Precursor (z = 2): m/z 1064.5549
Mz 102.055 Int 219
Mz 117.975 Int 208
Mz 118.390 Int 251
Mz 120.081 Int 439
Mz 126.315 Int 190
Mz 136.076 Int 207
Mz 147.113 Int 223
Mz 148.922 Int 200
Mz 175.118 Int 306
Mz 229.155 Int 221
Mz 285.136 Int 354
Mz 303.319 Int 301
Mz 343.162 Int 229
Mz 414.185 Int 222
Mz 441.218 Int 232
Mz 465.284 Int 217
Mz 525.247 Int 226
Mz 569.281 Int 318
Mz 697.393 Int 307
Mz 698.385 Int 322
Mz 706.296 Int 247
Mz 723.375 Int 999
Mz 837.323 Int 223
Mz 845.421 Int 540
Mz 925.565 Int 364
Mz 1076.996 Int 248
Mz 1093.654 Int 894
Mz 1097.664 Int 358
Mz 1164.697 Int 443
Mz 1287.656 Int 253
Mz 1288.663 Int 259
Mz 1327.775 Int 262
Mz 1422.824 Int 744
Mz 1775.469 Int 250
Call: FHEEYPEVPQAILSSLLR [good, 90%]
Modifications: none; Theoretical neutral mass: 2127.1001 Da; Mass error: -2.3 ppm; Intensity explained: 27%; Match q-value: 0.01; Precursor neutral mass: 2127.095 Da
Explained peaks: 175.118: y1; 1097.664: y10; 1422.824: y13; 285.136: b2; 414.185: b3; 706.296: b5; 102.055: immonium E; 120.081: immonium F; 136.076: immonium Y

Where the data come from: The enzyme used for digestion was trypsin. MS/MS fragmentation: HCD.